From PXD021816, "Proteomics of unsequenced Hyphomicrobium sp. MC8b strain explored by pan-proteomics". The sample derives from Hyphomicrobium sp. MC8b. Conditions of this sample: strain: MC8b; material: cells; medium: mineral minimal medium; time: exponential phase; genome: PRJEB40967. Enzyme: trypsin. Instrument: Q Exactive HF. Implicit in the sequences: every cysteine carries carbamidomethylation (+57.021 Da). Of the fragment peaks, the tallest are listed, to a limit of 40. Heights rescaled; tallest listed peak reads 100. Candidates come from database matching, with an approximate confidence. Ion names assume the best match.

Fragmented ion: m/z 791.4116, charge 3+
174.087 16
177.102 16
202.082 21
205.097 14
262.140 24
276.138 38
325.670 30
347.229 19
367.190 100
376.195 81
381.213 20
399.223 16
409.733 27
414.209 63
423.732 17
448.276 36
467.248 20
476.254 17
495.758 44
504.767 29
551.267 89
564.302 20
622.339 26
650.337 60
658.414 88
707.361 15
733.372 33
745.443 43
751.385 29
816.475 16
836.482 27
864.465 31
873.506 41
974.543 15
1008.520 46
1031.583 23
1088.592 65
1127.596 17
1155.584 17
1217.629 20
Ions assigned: 347.229 y3 | 448.276 y4 | 658.414 y6 | 745.443 y7 | 816.475 y8 | 873.506 y9 | 974.543 y10 | 1031.583 y11 | 1088.592 y12 | 1217.629 y13 | 414.209 b4 | 551.267 b5 | 276.138 b5²⁺ | 650.337 b6 | 325.670 b6²⁺ | 751.385 b7 | 376.195 b7²⁺ | 864.465 b8 | 476.254 b9²⁺ | 1008.520 b10 | 504.767 b10²⁺ | 1155.584 b11 | 733.372 b7-H2O | 367.190 b7-H2O²⁺ | 423.732 b8-H2O²⁺ | 467.248 b9-H2O²⁺ | 495.758 b10-H2O²⁺ | 622.339 a6 | 1127.596 a11 | 177.102 internal GF-CO | 205.097 internal GF | 399.223 internal SPLT
Plausible peptides:
  ARADHVTISGFEGGTGASPLTSIK - firm
Modifications: none; Monoisotopic mass: 2371.2132 Da; Mass error: -0.1 ppm; Intensity explained: 88%; Backbone bonds with an ion: 17 of 23; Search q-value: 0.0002; Order not shown by the fragments: A1-D4, P19-L20, S22-K24